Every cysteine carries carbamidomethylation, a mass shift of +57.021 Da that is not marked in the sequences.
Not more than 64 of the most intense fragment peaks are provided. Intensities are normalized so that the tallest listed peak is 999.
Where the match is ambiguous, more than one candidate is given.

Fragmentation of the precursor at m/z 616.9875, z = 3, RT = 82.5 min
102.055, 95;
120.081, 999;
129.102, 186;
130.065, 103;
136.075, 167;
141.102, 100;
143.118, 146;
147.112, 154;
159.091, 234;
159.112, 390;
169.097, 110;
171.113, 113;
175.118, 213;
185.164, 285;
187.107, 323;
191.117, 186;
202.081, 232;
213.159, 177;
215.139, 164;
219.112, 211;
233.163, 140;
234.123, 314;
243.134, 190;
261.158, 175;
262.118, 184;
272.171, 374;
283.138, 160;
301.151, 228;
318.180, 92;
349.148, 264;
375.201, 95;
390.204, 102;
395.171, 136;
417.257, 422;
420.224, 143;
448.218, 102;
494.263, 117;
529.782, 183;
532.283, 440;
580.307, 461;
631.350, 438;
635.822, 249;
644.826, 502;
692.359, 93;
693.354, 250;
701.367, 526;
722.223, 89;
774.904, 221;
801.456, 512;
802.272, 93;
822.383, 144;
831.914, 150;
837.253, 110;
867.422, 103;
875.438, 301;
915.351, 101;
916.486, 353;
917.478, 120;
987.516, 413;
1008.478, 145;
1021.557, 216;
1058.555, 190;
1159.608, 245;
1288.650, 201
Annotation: 147.112 y1 +K, 417.257 y4 +GGR, 532.283 y5 +D, 631.350 y6 +V, 801.456 y8 +GL, 916.486 y9 +D, 987.516 y10 +A, 494.263 y10^2+, 1058.555 y11 +A, 529.782 y11^2+, 1159.608 y12 +T, 580.307 y12^2+, 1288.650 y13 +E, 644.826 y13^2+, 701.367 y14^2+ +L, 774.904 y15^2+ +F, 831.914 y16^2+ +N, 875.438 y17^2+ +S, 187.107 b2 +VS, 301.151 b3 +N, 448.218 b4 +F, 129.102 y1-18, 635.822 y13-18^2+, 692.359 y14-18^2+, 169.097 b2-18, 283.138 b3-18, 159.112 a2, 420.224 a4, 143.118 internal GL-28, 171.113 internal GL, 185.164 internal LV-28, 202.081 internal SN, 213.159 internal LV, 215.139 internal LE-28, 233.163 internal FL-28, 234.123 internal NF-28, 243.134 internal LE, 261.158 internal FL, 262.118 internal NF, 349.148 internal SNF, 375.201 internal NFL, 390.204 internal FLE, 102.055 imm(E), 120.081 imm(F)
Top candidate: VSNFLETAADGLVDGGRK (secure)
Mods: none; Calculated mass: 1847.9377 Da; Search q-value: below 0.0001; Order taken from the database: G11-L12, G15-R17

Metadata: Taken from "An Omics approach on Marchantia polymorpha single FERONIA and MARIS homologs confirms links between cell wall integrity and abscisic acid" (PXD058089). This one is from Marchantia polymorpha. Sample details: run type: fraction series; material: thallus with rhizoids; pooled conditions: Tak-1, Tak-2, Mpfer-1, Mpmri-1; extract: strong cation exchange fractionation; fraction: SCX fraction 8. The proteins had been digested by trypsin. Spectra were acquired by HCD fragmentation; the instrument was Q Exactive Plus.